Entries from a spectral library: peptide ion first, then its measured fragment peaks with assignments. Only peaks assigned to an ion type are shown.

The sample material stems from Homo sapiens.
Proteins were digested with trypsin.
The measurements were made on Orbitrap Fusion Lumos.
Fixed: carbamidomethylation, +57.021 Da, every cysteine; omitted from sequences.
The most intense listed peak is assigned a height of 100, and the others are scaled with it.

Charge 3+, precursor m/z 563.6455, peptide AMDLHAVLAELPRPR
175.090 49 a2
175.119 43 y1
318.112 54 b3
319.708 31 y5 2+
476.286 30 y8 2+
525.822 49 y9 2+
561.342 100 y10 2+
629.868 86 y11 2+
743.924 89 y13 2+
Posterior probability: 0.99

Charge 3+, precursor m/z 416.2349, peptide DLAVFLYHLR
120.080 42 F immonium
136.076 13 Y immonium
143.117 24 internal AV-CO
171.111 10 internal AV
175.118 33 y1
201.123 100 a2
229.119 16 b2
424.739 14 y6 2+
425.262 22 y3
474.271 12 y7 2+
588.326 51 y4
701.409 40 y5
848.475 53 y6
Posterior probability: 0.99